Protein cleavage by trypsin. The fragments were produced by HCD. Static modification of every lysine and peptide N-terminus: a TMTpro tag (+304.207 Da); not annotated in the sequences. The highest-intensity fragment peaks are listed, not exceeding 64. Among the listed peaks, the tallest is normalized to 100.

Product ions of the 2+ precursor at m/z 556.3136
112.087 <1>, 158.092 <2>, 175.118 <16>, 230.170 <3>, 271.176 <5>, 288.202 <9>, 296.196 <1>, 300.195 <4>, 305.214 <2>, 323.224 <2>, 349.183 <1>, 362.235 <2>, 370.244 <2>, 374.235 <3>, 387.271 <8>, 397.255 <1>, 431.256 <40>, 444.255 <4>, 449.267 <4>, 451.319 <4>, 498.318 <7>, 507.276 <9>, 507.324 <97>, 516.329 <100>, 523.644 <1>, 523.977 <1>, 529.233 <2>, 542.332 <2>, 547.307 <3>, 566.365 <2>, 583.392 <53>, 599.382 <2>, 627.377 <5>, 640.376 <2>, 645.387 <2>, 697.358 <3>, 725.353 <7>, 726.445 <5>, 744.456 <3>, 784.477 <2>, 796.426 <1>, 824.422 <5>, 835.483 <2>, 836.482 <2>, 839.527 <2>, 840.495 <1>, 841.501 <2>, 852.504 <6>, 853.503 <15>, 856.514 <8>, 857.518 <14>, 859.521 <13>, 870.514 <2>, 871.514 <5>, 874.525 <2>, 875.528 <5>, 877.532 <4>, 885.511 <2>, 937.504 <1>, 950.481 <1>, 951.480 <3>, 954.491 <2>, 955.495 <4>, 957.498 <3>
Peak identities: 112.09 -> imm R-NH3 | 158.09 -> y1-NH3 | 175.12 -> y1 | 271.18 -> y2-NH3 | 288.20 -> y2 | 296.20 -> internal PVV | 305.21 -> whole tag | 362.24 -> b1 | 370.24 -> y3-NH3 | 387.27 -> y3 | 431.26 -> b2-H3PO4 | 507.32 -> precursor-H3PO4 2+ | 529.23 -> b2 | 547.31 -> precursor-H2O 2+ | 566.37 -> y5-NH3 | 583.39 -> y5 | 627.38 -> b4-H3PO4 | 697.36 -> a4 | 725.35 -> b4 | 726.45 -> b5-H3PO4 | 796.43 -> a5 | 824.42 -> b5 | 839.53 -> b6-H3PO4 | 937.50 -> b6
Possible sequences:
  GS[+79.9663]PVVLR (0.99)
Monoisotopic mass: 1110.6123 Da
Mass error: +0.3 ppm
Cleavages seen: 5 of 6
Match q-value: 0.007
Measured neutral mass: 1110.613 Da
Order taken from the database: P3-V4